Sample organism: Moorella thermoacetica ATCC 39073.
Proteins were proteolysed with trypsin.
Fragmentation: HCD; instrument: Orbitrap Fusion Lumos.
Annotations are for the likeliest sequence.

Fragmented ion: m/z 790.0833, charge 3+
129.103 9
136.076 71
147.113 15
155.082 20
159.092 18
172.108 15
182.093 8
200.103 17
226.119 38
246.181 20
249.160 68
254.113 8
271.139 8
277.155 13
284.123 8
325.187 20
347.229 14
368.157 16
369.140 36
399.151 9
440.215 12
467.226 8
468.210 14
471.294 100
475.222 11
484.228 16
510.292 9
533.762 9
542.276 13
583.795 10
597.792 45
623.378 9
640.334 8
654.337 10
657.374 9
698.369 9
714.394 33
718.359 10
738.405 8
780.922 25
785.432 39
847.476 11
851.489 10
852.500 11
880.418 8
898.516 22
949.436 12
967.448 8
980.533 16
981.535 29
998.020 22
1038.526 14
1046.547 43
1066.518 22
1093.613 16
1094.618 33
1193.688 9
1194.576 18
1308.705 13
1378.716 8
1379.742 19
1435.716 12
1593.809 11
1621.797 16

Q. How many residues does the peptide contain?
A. Peptide length = 21 residues.

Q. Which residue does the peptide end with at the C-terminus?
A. The residue is lysine (K).

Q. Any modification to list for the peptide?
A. None to report.

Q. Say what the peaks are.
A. 147.113 y1, 246.181 y2, 471.294 y4, 657.374 y5, 714.394 y6, 785.432 y7, 898.516 y8, 847.476 y15²⁺, 1046.547 y19²⁺, 277.155 b2, 129.103 y1-H2O, 249.160 a2, 155.082 PG internal, 226.119 PQ internal, 284.123 PGE internal, 325.187 PQV internal, 399.151 PGED internal, 136.076 imm Y, 159.092 imm W

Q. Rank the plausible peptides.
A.
  YLPGEDDRPISVQLAGWPQVK | very strong, 99%
Another precursor seems to contribute: QAADVIEIDLYTVK (2+, m/z 789.43): 200.103 b2, 271.139 b3, 347.229 y3, 510.292 y4, 623.378 y5, 738.405 y6, 851.489 y7, 980.533 y8, 1093.613 y9